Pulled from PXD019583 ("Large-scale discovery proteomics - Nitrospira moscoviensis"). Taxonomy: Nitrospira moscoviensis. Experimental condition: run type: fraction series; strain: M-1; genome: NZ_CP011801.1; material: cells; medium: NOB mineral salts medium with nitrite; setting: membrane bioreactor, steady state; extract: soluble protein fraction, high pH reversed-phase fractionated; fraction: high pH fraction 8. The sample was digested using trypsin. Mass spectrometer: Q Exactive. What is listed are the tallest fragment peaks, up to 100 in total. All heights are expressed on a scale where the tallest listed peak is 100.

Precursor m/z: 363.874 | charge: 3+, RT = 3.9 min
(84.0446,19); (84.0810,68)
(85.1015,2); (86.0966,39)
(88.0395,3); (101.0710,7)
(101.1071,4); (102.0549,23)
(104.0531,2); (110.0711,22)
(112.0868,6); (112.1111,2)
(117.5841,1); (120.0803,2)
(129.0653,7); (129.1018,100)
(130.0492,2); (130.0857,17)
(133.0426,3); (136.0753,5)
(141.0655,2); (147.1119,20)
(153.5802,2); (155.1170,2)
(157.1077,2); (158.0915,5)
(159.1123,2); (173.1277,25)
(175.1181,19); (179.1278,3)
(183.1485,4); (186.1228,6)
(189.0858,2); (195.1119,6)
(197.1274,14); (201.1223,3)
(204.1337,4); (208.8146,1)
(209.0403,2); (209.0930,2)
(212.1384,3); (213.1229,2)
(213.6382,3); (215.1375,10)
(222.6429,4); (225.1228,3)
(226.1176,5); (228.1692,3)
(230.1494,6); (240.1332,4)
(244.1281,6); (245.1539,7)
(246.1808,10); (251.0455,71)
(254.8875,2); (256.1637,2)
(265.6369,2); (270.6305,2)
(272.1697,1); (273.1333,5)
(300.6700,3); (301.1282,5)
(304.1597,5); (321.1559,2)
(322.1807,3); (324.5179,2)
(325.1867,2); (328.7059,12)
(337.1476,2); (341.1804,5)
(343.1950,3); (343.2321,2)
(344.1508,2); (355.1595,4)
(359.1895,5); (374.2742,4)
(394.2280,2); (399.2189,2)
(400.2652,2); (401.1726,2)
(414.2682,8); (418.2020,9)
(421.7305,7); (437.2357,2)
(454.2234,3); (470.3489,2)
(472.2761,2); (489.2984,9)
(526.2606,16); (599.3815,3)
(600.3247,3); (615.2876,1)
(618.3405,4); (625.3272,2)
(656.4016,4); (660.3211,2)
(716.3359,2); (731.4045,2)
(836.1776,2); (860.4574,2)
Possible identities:
1. TKELEDKVK (99%)
Chemical formula: C47H84N12O17
Theoretical neutral mass: 1088.6077 Da
Intensity explained: 49%
Protein: Uncharacterized protein (NITMOv2_0954, A0A0K2G8V4)
Position in protein: 92-100
Stretches of unproven order: T1-K2
Marked peaks: 129.1018 y1-H2O, 84.0810 immonium K-NH3, 86.0966 immonium L/I, 102.0549 immonium E, 147.1119 y1, 84.0446 immonium E-H2O, 130.0857 y1-NH3, 246.1808 y2, 489.2984 y4, 421.7305 y7-H2O²⁺, 245.1539 y4²⁺, 230.1494 b2, 341.1804 b3-H2O, 359.1895 b3, 618.3405 y5, 374.2742 y3, 101.1071 immonium K, 212.1384 b2-H2O, 228.1692 y2-H2O, 179.1278 y3-NH3²⁺, 88.0395 immonium D, 300.6700 y5-H2O²⁺, 600.3247 y5-H2O, 860.4574 y7, 472.2761 b4, 213.1229 b2-NH3, 716.3359 b6